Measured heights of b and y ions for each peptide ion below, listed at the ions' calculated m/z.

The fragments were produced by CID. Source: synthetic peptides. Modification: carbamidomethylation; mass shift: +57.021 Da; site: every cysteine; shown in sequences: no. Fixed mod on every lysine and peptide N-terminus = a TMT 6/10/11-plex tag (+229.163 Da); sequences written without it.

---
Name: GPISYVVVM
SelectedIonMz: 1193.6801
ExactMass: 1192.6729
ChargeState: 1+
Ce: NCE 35
mz: [497.328,584.361,747.424,846.492,945.561,1044.629]
intensity: [6,12,33,69,100,94]
annotation: ["b3+","b4+","b5+","b6+","b7+","b8+"]

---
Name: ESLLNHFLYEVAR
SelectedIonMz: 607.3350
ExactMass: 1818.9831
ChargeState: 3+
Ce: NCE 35
mz: [246.156,345.224,359.213,449.245,462.261,474.267,517.775,535.795,559.329,574.796,592.337,637.330,672.413,673.869,687.880,731.396,738.390,750.414,786.456,787.924,823.443,897.483,923.515,1034.542,1148.585]
intensity: [2,8,2,2,73,13,25,74,14,18,100,45,15,11,4,3,18,79,49,22,7,39,5,3,2]
annotation: ["y2+","y3+","b1+","y7++","b6++","y4+","y8++","b7++","b3+","y9++","b8++","y5+","b4+","b9++","y11++","y12++","b10++","y6+","b5+","b11++","b12++","y7+","b6+","y8+","y9+"]

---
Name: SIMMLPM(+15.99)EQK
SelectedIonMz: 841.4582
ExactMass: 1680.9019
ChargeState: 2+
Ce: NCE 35
mz: [317.202,376.276,430.286,495.778,504.334,561.327,633.377,692.367,780.412,805.451,877.465,902.504,990.549,1049.540,1121.590,1178.582,1252.630,1306.641,1365.714]
intensity: [9,10,17,1,17,24,6,53,3,100,64,1,14,3,10,7,12,4,5]
annotation: ["b1+","y1+","b2+","y6++","y2+","b3+","y3+","b4+","y4+","b5+","y5+","b6+","y6+","b7+","y7+","b8+","y8+","b9+","y9+"]

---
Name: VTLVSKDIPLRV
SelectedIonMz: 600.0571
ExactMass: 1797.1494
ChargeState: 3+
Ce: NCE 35
mz: [274.187,329.239,387.271,430.286,484.324,535.350,543.370,578.866,601.381,628.400,642.439,657.924,684.942,706.450,712.435,729.471,735.466,762.992,1156.725]
intensity: [4,18,3,6,28,4,30,27,3,8,13,100,7,6,5,3,58,27,2]
annotation: ["y2+","b1+","y3+","b2+","y4+","y7++","b3+","y8++","b7++","y9++","b4+","b8++","y10++","b9++","y6+","b5+","y11++","b10++","y8+"]

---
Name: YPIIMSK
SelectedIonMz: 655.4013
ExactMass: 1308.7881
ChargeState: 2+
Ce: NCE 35
mz: [376.276,393.234,459.288,463.308,490.286,594.348,603.370,707.432,716.454,820.516,847.495,917.569,934.527]
intensity: [4,47,2,11,3,18,7,13,8,3,4,100,2]
annotation: ["y1+","b1+","y6++","y2+","b2+","y3+","b3+","y4+","b4+","y5+","b5+","y6+","b6+"]

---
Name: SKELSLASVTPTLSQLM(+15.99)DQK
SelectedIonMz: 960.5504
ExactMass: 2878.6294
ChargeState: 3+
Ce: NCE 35
mz: [376.276,504.334,547.789,558.855,594.374,604.331,619.361,637.890,674.460,687.424,703.382,737.948,753.905,766.397,786.474,803.503,836.998,846.956,879.481,882.474,893.540,916.587,937.056,939.016,1001.085,1003.619,1007.539,1039.074,1057.627,1094.571,1103.596,1116.703,1131.145,1187.740,1188.658,1207.655,1252.688,1308.703,1373.840,1405.756,1474.888,1506.803,1692.904,1763.941]
intensity: [15,5,3,3,6,2,5,6,3,5,8,23,8,6,3,11,6,3,11,5,8,12,14,100,6,5,3,2,9,11,5,5,5,3,8,3,9,3,5,22,8,5,2,6]
annotation: ["y1+","y2+","y7++","b6++","b7++","y8++","y3+","b8++","b2+","b9++","y10++","b10++","y11++","y4+","b11++","b3+","b12++","y13++","y5+","y14++","b13++","b4+","b14++","y15++","b15++","b5+","y6+","y17++","b16++","y7+","y18++","b6+","b17++","b7+","b18++","y8+","b19++","y9+","b9+","y10+","b10+","y11+","y13+","y14+"]

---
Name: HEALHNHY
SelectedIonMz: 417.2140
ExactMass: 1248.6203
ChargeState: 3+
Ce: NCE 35
mz: [182.081,184.118,248.639,284.158,285.625,319.140,340.700,342.167,367.229,377.685,409.230,433.183,442.206,466.251,496.272,534.780,567.309,570.242,680.393,683.326,754.363,817.452,931.495]
intensity: [18,3,28,24,15,5,8,14,17,18,14,10,2,21,14,100,16,12,11,6,2,1,2]
annotation: ["y1+","b1++","b2++","b3++","y4++","y2+","b4++","y5++","b1+","y6++","b5++","y3+","y7++","b6++","b2+","b7++","b3+","y4+","b4+","y5+","y6+","b5+","b6+"]

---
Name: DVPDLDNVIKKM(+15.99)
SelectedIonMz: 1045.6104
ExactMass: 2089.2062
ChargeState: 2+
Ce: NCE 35
mz: [345.197,444.266,603.886,656.345,717.941,784.458,823.981,873.515,880.569,884.456,963.087,1097.568,1206.764,1210.652,1434.875,1646.955]
intensity: [27,27,9,55,18,9,27,73,18,91,100,9,36,18,18,18]
annotation: ["b1+","b2+","y6++","b4+","y8++","b10++","y10++","y11++","y3+","b6+","b11++","b8+","y6+","b9+","y8+","y10+"]

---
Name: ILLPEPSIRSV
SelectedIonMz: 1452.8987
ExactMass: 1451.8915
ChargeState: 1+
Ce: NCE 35
mz: [456.338,474.303,569.422,658.388,666.475,795.518,884.484,979.603,997.568,1092.687,1110.652,1248.788,1335.820]
intensity: [17,1,40,100,2,30,16,8,12,8,8,30,17]
annotation: ["b2+","y4+","b3+","y6+","b4+","b5+","y8+","b7+","y9+","b8+","y10+","b9+","b10+"]